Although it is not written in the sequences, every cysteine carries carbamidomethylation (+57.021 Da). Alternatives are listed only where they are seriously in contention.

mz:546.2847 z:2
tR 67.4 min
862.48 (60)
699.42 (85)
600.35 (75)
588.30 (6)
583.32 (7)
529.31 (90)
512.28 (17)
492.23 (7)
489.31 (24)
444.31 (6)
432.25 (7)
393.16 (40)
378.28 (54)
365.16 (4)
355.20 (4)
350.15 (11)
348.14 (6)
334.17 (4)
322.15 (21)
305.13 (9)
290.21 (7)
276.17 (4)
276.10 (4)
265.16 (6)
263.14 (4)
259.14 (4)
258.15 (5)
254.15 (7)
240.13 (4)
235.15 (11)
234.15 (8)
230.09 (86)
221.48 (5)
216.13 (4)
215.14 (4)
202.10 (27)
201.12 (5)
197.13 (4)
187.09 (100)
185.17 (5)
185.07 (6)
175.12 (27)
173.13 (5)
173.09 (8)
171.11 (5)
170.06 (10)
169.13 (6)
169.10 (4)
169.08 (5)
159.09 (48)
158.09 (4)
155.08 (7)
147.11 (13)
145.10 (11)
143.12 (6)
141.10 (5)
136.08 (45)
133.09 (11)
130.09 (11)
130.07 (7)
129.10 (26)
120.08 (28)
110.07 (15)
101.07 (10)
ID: (carb)-WYVAPGVTR
Estimated confidence: very high, 99%
Formula: C51H74N14O13 | Share of listed intensity explained: 61% | Backbone bonds with an ion: 7 of 8 | From protein: Bile acid-CoA:amino acid N-acyltransferase (BAAT, Q14032) | Protein positions: 131-139 | Neutral mass: 1090.555 Da
Peak assignments:
136.08  imm Y
141.10  AP-CO internal
143.12  VA-CO internal
155.08  PG internal
158.09  y_1-NH3
159.09  imm W
169.10  AP internal
171.11  VA internal
173.13  VT-CO internal
175.12  y_1
201.12  VT internal
202.10  a_1
230.09  b_1
235.15  YV-CO internal
240.13  GVT-H2O internal
254.15  PGV internal
258.15  GVT internal
259.14  y_2-NH3
263.14  YV internal
265.16  y_5(2+)
276.17  y_2
355.20  PGVT internal
365.16  a_2
393.16  b_2
432.25  y_4
492.23  b_3
512.28  y_5-NH3
529.31  y_5
583.32  y_6-NH3
600.35  y_6
699.42  y_7
862.48  y_8

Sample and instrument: This one is from Homo sapiens. Recorded for this sample: material: liver tissue; method: LC-MS/MS, Q Exactive HF. The protease used was trypsin. Fragment ions were generated by HCD.